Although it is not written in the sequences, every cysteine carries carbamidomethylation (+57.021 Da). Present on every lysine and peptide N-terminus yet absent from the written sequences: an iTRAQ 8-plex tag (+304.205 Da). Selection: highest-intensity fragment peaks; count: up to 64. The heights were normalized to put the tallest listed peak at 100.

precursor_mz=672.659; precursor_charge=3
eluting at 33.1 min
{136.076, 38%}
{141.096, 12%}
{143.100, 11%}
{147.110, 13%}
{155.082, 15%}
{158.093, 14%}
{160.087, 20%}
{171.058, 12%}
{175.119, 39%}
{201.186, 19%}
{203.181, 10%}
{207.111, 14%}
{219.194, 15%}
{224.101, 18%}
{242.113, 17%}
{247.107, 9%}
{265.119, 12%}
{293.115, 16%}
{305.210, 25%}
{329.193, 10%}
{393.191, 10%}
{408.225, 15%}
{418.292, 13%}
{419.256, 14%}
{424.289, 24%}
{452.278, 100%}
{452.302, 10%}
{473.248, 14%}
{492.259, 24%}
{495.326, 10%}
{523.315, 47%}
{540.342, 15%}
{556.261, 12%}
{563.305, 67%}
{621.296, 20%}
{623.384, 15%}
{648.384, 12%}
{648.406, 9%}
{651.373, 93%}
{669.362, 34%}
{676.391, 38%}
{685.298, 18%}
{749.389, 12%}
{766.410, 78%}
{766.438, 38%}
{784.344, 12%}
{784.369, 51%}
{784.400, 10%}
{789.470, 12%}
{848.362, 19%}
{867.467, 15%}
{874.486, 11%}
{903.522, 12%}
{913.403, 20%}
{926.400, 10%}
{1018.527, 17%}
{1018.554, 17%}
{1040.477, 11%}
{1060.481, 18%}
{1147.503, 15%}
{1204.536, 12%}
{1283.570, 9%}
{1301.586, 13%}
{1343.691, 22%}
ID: FAQPGSFEYEYAM(ox)R
Confidence: probable
Next best: none
Modifications: oxidation on M13
Elemental formula: C85[13C]7H130N21[15N]O27S
Monoisotopic mass: 2014.9402 Da
Bonds covered: 8 of 13
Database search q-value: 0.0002
Order not shown by the fragments: P4-E8, A12-M13
Assignments:
m/z 175.119: y1
m/z 393.191: y3
m/z 556.261: y4
m/z 685.298: y5
m/z 848.362: y6
m/z 452.278: b1
m/z 523.315: b2
m/z 651.373: b3
m/z 158.093: y1-NH3
m/z 329.193: y3-CH4SO
m/z 492.259: y4-CH4SO
m/z 621.296: y5-CH4SO
m/z 913.403: y7-CH4SO
m/z 1147.503: y9-CH4SO
m/z 1301.586: y11-CH4SO
m/z 874.486: b6-H2O
m/z 424.289: a1
m/z 495.326: a2
m/z 623.384: a3
m/z 224.101: internal PGS-H2O
m/z 242.113: internal PGS
m/z 136.076: imm Y
m/z 305.210: intact tag

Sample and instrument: Material from Mus musculus was analysed. Conditions of this sample: material: cultured fibroblast cells; time: 24 h treatment; medium: DMEM with 10% fetal bovine serum; mixed in run: normal NIH-3T3 and Ras-transformed NIH-3T3 cells treated with vehicle (DMSO), geldanamycin, PU-H71 or pochoxime A. Cleaved with trypsin. Spectra from TripleTOF 5600.